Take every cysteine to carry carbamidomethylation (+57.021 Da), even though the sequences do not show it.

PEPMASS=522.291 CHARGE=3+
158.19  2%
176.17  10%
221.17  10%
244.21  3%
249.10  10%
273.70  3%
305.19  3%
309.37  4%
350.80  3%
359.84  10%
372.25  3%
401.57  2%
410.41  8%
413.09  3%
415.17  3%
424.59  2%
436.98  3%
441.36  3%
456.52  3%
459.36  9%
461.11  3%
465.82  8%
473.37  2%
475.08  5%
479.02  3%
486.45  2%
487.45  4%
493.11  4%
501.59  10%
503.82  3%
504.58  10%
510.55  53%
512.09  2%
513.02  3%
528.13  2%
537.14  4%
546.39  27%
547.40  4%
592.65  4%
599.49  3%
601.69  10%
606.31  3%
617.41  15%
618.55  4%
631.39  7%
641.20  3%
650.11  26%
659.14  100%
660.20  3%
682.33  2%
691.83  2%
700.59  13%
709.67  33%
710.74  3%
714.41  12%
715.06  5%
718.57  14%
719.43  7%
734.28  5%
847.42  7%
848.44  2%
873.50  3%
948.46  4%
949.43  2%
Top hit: FTDEKLLTASSKPK 0.99
PTMs: none
Calculated mass: 1563.8508 Da
Explained intensity: 71%
Backbone bonds with an ion: 11 of 13
Observed mass: 1563.851 Da
Order not shown by the fragments: K5-L6, P13-K14
Assignments:
158.19  2% [unassigned]
176.17  10% [unassigned]
221.17  10% [a2]
244.21  3% [y2]
249.10  10% [b2]
273.70  3% [unassigned]
305.19  3% [unassigned]
309.37  4% [unassigned]
350.80  3% [unassigned]
359.84  10% [y7++]
372.25  3% [y3]
401.57  2% [unassigned]
410.41  8% [unassigned]
413.09  3% [unassigned]
415.17  3% [unassigned]
424.59  2% [unassigned]
436.98  3% [unassigned]
441.36  3% [unassigned]
456.52  3% [unassigned]
459.36  9% [y4]
461.11  3% [unassigned]
465.82  8% [unassigned]
473.37  2% [unassigned]
475.08  5% [unassigned]
479.02  3% [unassigned]
486.45  2% [unassigned]
487.45  4% [unassigned]
493.11  4% [b4]
501.59  10% [b9-H2O++]
503.82  3% [unassigned]
504.58  10% [unassigned]
510.55  53% [b9++]
512.09  2% [unassigned]
513.02  3% [unassigned]
528.13  2% [unassigned]
537.14  4% [unassigned]
546.39  27% [y5]
547.40  4% [y5 isotope]
592.65  4% [unassigned]
599.49  3% [unassigned]
601.69  10% [y11++]
606.31  3% [unassigned]
617.41  15% [y6]
618.55  4% [y6 isotope]
631.39  7% [unassigned]
641.20  3% [unassigned]
650.11  26% [y12-H2O++]
659.14  100% [y12++]
660.20  3% [unassigned]
682.33  2% [unassigned]
691.83  2% [unassigned]
700.59  13% [y13-H2O++ or y7-H2O]
709.67  33% [y13++]
710.74  3% [unassigned]
714.41  12% [unassigned]
715.06  5% [unassigned]
718.57  14% [y7]
719.43  7% [y7 isotope]
734.28  5% [b6]
847.42  7% [b7]
848.44  2% [b7 isotope]
873.50  3% [unassigned]
948.46  4% [b8]
949.43  2% [b8 isotope]

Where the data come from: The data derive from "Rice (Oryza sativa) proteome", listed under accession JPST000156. Sample: Oryza sativa. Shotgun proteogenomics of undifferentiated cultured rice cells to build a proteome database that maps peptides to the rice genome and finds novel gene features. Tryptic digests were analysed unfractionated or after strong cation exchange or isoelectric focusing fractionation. The sample: material: undifferentiated cultured cells; extract: tryptic digest. Digestion of the proteins employed trypsin. The instrument in this experiment was LTQ Orbitrap. Fragment m/z values are accurate only to about 0.5.